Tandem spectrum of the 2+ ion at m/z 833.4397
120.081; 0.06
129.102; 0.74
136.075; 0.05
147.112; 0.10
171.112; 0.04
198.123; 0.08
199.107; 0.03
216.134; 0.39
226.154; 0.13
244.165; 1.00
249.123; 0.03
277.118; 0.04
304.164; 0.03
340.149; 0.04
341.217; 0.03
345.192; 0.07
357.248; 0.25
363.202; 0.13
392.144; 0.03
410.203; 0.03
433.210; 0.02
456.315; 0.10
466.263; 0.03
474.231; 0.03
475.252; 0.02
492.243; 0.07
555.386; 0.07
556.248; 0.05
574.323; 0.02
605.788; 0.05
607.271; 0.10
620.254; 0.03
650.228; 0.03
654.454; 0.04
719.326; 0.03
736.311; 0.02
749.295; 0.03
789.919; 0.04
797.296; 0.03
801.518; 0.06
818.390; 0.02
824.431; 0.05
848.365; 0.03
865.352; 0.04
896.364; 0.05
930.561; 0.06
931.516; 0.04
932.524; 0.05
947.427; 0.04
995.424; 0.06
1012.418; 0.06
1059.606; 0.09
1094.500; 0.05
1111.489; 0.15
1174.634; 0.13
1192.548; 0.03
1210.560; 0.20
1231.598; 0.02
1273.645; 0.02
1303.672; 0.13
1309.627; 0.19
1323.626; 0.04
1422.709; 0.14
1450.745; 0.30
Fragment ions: 147.112 y1 | 244.165 y2 | 357.248 y3 | 456.315 y4 | 555.386 y5 | 654.454 y6 | 801.518 y7 | 930.561 y8 | 1059.606 y9 | 1174.634 y10 | 1303.672 y11 | 1450.745 y12 | 789.919 y13++ | 216.134 b2 | 363.202 b3 | 492.243 b4 | 607.271 b5 | 736.311 b6 | 865.352 b7 | 1012.418 b8 | 1111.489 b9 | 556.248 b9++ | 1210.560 b10 | 605.788 b10++ | 1309.627 b11 | 1422.709 b12 | 129.102 y1-H2O | 226.154 y2-H2O | 198.123 b2-H2O | 199.107 b2-NH3 | 345.192 b3-H2O | 474.231 b4-H2O | 1192.548 b10-H2O | 824.431 p-H2O++ | 249.123 FE-CO internal | 277.118 FE internal | 392.144 FED internal | 475.252 EFVV internal | 120.081 Imm-F
Proposed peptide: SKFEDEEFVVVLPK
Confidence in the match: 0.99
Other candidates: none found
PTMs: none
Formula: C78H120N16O24
Precursor mass error: -0.8 ppm
Residues the ladder does not order: none

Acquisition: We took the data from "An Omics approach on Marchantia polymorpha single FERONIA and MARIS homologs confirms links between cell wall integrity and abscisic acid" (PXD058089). The specimen is from Marchantia polymorpha. Sample conditions: run type: fraction series; material: thallus with rhizoids; pooled conditions: Tak-1, Tak-2, Mpfer-1, Mpmri-1; extract: strong cation exchange fractionation; fraction: SCX fraction 8. Cleaved with trypsin. Data were collected with HCD fragmentation on Q Exactive Plus.